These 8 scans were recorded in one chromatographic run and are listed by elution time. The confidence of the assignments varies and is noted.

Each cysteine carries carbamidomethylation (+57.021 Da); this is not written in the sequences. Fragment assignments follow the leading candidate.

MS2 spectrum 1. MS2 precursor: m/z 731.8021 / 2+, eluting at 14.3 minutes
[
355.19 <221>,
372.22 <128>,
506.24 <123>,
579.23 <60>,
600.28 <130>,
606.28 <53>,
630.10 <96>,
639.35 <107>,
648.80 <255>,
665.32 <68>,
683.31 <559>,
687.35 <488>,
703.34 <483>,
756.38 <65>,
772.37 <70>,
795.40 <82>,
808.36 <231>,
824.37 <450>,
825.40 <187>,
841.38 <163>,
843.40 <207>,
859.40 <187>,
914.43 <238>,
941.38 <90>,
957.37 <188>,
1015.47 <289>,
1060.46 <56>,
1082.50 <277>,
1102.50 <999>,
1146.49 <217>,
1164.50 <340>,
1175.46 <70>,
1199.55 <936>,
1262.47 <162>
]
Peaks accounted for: y3 +QPK (372.22); y5 +SM[Oxidation] (606.28); y6 +P (703.34); y8 +SS[Phospho] (957.37); y10 +SM (1175.46); y11 +S (1262.47); y3-NH3 (355.19); y7-H3PO4 (772.37); y8-H3PO4 (859.40); y10-H2O²⁺ (579.23); y11-H3PO4 (1164.50)
Assignment: VTSSMSS[Phospho]PSM[Oxidation]QPK (prob. 80%) or VTSSMS[Phospho]SPSM[Oxidation]QPK (prob. 15%)
Same sequence; the site is what is uncertain.
From protein: Liprin-alpha-1 (PPFIA1, Q13136)

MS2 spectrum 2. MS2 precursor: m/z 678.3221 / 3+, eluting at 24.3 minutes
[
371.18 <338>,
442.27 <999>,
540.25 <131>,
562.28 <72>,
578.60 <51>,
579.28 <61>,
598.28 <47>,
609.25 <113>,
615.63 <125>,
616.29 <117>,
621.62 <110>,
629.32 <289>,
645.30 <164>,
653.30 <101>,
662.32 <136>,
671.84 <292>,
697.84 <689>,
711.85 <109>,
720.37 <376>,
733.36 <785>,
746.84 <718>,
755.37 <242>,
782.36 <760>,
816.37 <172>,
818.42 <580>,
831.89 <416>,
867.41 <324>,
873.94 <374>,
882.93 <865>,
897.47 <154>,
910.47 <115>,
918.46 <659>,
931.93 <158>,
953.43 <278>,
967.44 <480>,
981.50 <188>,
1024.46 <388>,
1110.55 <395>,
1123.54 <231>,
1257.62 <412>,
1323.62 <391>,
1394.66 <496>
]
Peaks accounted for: y4 (442.27); y9²⁺ (540.25); y12²⁺ +HFE (746.84); y13²⁺ +A (782.36); y14²⁺ +V (831.89); y15²⁺ +A (867.41); y16²⁺ +E (931.93); y16³⁺ (621.62); y17²⁺ +A (967.44); y8-H3PO4 (910.47); y9-H3PO4 (981.50); y10-H3PO4 (1110.55); y11-H3PO4 (1257.62); y11-H3PO4²⁺ (629.32); y12-H3PO4 (1394.66); y12-H3PO4²⁺ (697.84); y13-H3PO4²⁺ (733.36); y15-H3PO4²⁺ (818.42); y16-H3PO4²⁺ (882.93); y17-H3PO4²⁺ (918.46)
Assignment: VAEAVAHFEAQRDS[Phospho]PPTK (prob. 98%)
Elemental formula: C85H134N25O31P | Calculated mass: 2031.9415 Da | Backbone bonds with an ion: 8 of 17 | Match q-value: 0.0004 | From protein: F-box only protein 46 (FBXO46, Q6PJ61)

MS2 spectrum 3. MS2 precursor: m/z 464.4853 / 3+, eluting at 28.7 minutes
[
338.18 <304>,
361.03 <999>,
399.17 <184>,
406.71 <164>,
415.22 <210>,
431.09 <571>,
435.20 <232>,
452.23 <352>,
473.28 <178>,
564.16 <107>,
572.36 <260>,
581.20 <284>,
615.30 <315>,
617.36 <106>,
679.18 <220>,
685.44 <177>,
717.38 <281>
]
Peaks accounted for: y2 +YR (338.18); y3 +Y[Phospho] (581.20)
Assignment: [Acetyl]-MSYYGS[Phospho]Y[Phospho]YR (prob. 35%) or [Acetyl]-MS[Phospho]YYGSY[Phospho]YR (prob. 15%) or [Acetyl]-MSYY[Phospho]GSY[Phospho]YR (prob. 15%) or [Acetyl]-MS[Phospho]YYGS[Phospho]YYR (prob. 5%)
Same sequence; the site is what is uncertain.

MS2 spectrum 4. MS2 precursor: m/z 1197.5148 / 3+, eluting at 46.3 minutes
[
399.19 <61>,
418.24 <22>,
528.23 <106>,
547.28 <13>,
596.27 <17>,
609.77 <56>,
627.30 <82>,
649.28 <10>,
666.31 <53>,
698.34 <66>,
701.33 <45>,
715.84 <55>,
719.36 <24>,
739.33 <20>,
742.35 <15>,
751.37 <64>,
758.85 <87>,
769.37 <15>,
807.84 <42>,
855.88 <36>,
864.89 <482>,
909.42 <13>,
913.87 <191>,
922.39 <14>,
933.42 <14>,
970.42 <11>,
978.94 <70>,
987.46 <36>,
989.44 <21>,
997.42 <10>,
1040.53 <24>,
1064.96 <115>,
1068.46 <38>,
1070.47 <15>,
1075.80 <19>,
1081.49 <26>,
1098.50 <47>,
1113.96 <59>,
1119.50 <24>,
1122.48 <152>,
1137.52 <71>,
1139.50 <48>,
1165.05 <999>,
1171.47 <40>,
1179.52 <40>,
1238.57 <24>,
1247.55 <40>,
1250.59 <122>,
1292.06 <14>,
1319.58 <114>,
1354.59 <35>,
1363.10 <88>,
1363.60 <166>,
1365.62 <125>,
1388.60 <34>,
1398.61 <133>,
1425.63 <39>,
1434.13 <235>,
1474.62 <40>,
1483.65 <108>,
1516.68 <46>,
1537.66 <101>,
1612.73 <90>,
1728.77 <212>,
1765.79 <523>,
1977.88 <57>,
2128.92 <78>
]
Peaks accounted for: y4 (418.24); y5 +E (547.28); y7 +TA (719.36); y15²⁺ (807.84); y17²⁺ +PD (913.87); y21²⁺ (1113.96); b4 (399.19); b5 +E (528.23); b6 +V (627.30); b7 +A (698.34); b8 +A (769.37); b12 (1137.52); b13 +L (1250.59); y7-H2O (701.33); y11-H3PO4 (987.46); y15-H3PO4 (1516.68); y15-H3PO4²⁺ (758.85); y17-H3PO4 (1728.77); y17-H3PO4²⁺ (864.89); y18-H3PO4²⁺ (922.39); y19-H3PO4²⁺ (978.94); y21-H3PO4 (2128.92); y21-H3PO4²⁺ (1064.96); b8-H2O (751.37); b12-H2O (1119.50)
Assignment: [Acetyl]-AGVEEVAASGSHLNGDLDPDDREEGAAS[Phospho]TAEEAAK (prob. 85%)
Elemental formula: C142H225N42O65P | Calculated mass: 3589.5330 Da | Backbone bonds with an ion: 13 of 34 | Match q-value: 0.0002 | From protein: Methionine aminopeptidase 2 (METAP2, P50579)

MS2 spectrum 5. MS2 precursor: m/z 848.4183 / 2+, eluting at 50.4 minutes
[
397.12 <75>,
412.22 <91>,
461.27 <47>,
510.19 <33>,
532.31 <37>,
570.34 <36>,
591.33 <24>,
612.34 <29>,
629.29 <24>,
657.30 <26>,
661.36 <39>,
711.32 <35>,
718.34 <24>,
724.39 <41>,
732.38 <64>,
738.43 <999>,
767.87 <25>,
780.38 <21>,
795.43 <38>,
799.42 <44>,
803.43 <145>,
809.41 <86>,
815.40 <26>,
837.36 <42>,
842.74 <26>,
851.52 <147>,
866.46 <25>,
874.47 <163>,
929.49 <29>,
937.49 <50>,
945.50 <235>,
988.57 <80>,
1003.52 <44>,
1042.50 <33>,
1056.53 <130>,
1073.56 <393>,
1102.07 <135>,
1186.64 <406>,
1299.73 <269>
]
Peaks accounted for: y4 (461.27); y5 +A (532.31); y6 +E (661.36); y7 +A (732.38); y8 +A (803.43); y9 +A (874.47); y10 +A (945.50); y11 +Q (1073.56); y12 +L (1186.64); y13 +L (1299.73); b3 +S[Phospho]TQ (397.12); b4 +L (510.19); y11-NH3 (1056.53); b4-H3PO4 (412.22); b7-H3PO4 (724.39); b8-H3PO4 (795.43); b9-H3PO4 (866.46); b10-H3PO4 (937.49); prec-H3PO4²⁺ (799.42)
Assignment: S[Phospho]TQLLQAAAAEASLNK (prob. 75%) or ST[Phospho]QLLQAAAAEASLNK (prob. 20%)
Same sequence; the site is what is uncertain.
From protein: AP2-associated protein kinase 1 (AAK1, Q2M2I8)

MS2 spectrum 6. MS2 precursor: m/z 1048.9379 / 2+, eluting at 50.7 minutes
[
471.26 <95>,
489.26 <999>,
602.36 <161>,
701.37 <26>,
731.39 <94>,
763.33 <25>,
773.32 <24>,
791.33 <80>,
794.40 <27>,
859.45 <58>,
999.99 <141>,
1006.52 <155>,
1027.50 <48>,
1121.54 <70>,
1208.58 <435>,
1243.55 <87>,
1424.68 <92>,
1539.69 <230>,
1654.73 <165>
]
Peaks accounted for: y6 (602.36); y7 +E (731.39); y8 +Q (859.45); y9 +F (1006.52); y10 +D (1121.54); y11 +S (1208.58); y5-H2O (471.26); y13-H3PO4 (1424.68); y14-H3PO4 (1539.69); y15-H3PO4 (1654.73)
Assignment: SGSLDDS[Phospho]FSDFQELPASSK (prob. 90%)
Elemental formula: C86H130N21O38P | Calculated mass: 2095.8623 Da | Backbone bonds with an ion: 6 of 18 | From protein: Synergin gamma (SYNRG, Q9UMZ2)

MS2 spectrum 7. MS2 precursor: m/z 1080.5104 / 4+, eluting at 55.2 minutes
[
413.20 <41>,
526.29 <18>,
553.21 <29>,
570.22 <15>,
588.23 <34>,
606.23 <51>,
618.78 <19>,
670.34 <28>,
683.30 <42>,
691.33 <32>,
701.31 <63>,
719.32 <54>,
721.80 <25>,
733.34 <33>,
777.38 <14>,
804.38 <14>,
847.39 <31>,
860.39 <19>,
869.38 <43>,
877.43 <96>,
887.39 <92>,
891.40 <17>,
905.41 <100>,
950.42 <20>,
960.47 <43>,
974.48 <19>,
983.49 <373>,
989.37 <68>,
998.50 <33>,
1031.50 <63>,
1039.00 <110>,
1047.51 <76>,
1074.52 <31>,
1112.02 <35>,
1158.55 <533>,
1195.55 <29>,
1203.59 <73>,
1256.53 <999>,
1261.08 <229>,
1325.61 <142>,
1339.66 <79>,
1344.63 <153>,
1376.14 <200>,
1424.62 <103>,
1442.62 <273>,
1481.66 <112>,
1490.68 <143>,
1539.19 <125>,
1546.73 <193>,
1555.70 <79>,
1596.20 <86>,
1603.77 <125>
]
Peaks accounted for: y7 (733.34); y8 +N (847.39); y9 +L (960.47); y12 +HNK (1339.66); y12²⁺ (670.34); y14²⁺ +VD (777.38); y16²⁺ +SL (877.43); y18²⁺ +PD (983.49); y19²⁺ +Q (1047.51); y20²⁺ +E (1112.02); y25³⁺ (950.42); y26²⁺ +L (1481.66); y27²⁺ +D (1539.19); y18-H2O²⁺ (974.48); y19-NH3²⁺ (1039.00); y22-H3PO4²⁺ (1203.59); y23-H3PO4²⁺ (1261.08); y24-H3PO4²⁺ (1325.61); y25-H3PO4²⁺ (1376.14); y28-H3PO4²⁺ (1546.73); b4-H2O (413.20); b5-H2O (526.29); b10-H2O (998.50)
Assignment: IETSIGQSTVIIDLTEDS[Phospho]NEQPDSLVDHNKLNSEASPSR (prob. 70%) or IETS[Phospho]IGQSTVIIDLTEDSNEQPDSLVDHNKLNSEASPSR (prob. 5%)
Same sequence; the site is what is uncertain.

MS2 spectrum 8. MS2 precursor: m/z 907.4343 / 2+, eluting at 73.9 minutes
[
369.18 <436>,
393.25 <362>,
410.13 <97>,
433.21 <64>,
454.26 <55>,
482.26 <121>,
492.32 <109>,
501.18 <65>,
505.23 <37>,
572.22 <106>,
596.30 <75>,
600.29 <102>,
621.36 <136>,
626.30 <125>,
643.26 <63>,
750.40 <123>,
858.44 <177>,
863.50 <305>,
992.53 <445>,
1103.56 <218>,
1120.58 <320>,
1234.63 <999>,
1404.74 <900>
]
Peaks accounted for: y3 +FVK (393.25); y4 +V (492.32); y5 +E (621.36); y6 +E (750.40); y8 +EL (992.53); y9 +Q (1120.58); y10 +N (1234.63); y12 +GL (1404.74); b3 +S[Phospho]LE (410.13); y9-NH3 (1103.56); b4-H3PO4 (369.18); b5-H3PO4 (482.26); b6-H3PO4 (596.30); prec-H3PO4²⁺ (858.44); internal-EEVF (505.23)
Assignment: S[Phospho]LEGLNQELEEVFVK (prob. 99%)
Elemental formula: C77H125N18O30P | Calculated mass: 1812.8547 Da | Backbone bonds with an ion: 8 of 14 | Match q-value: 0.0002 | From protein: Protein FAM117A (FAM117A, Q9C073)

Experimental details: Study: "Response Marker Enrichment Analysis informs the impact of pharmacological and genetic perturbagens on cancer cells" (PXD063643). Derived from Homo sapiens. Sample details: strain: P31/FUJ; material: acute myeloid leukaemia cell line cells; health: acute myeloid leukaemia; extract: phosphopeptide enrichment (TiO2). Proteolysis was carried out with trypsin. MS/MS acquired on Q Exactive.